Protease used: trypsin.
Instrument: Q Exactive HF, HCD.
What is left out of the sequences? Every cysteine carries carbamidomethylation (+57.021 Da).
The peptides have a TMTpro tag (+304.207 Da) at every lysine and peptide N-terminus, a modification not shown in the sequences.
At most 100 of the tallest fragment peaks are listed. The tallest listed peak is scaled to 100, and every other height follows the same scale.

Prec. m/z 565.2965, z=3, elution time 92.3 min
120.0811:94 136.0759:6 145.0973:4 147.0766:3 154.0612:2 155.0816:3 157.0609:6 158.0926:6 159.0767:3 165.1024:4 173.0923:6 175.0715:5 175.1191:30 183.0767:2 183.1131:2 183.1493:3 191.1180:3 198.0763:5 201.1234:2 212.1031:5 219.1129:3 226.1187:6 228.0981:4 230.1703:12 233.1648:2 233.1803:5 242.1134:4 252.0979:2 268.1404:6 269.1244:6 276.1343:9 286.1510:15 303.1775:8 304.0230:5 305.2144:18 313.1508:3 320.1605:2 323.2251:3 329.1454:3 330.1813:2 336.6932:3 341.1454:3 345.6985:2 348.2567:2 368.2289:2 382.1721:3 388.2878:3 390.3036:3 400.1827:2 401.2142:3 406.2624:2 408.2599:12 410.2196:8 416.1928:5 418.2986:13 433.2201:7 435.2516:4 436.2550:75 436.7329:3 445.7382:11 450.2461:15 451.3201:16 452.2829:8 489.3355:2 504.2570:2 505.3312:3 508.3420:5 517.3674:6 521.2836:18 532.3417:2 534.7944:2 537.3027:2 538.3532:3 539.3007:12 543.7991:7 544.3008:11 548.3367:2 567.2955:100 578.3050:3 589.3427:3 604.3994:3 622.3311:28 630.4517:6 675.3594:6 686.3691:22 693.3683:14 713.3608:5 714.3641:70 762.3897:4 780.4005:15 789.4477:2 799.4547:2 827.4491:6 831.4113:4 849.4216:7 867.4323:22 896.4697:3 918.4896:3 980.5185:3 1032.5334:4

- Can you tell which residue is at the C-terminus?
  R = arginine.

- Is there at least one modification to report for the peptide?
  No modifications to list.

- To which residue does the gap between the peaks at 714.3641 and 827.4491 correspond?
  A residue mass of 113.0841, that of leucine or isoleucine (L/I), matches the observed gap of 113.0850.

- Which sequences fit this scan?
  MMFLSSATAFQR
Certainty: firm, 99%

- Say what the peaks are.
  120.0811 is imm. F, 145.0973 is int AT-CO, 147.0766 is int SS-CO, 155.0816 is int AT-H2O, 157.0609 is int SS-H2O, 158.0926 is y1-NH3, 159.0767 is int SA, 173.0923 is int AT, 175.0715 is int SS, 175.1191 is y1, 183.1131 is int LS-H2O, 191.1180 is int AF-CO, 201.1234 is int LS, 219.1129 is int AF, 276.1343 is int FQ, 286.1510 is y2-NH3, 303.1775 is y2, 305.2144 is intact tag, 320.1605 is int TAF, 408.2599 is a1, 433.2201 is y3-NH3, 436.2550 is b1, 450.2461 is y3, 504.2570 is y4-NH3, 521.2836 is y4, 539.3007 is a2, 567.2955 is b2, 622.3311 is y5, 675.3594 is y6-H2O, 686.3691 is a3, 693.3683 is y6, 714.3641 is b3, 762.3897 is y7-H2O, 780.4005 is y7, 799.4547 is a4, 827.4491 is b4, 849.4216 is y8-H2O, 867.4323 is y8, 896.4697 is b5-H2O, 980.5185 is y9

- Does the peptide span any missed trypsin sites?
  No missed sites.

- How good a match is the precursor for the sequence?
  Taking 565.2957 as the calculated m/z, the error equals +1.4 ppm.

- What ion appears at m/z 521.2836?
  Ion y4 is the peak at m/z 521.2836: the last 4 residues (AFQR), charge 1+.

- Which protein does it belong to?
  Microsomal glutathione S-transferase 1 (Mgst1, P08011), residues 27 to 38.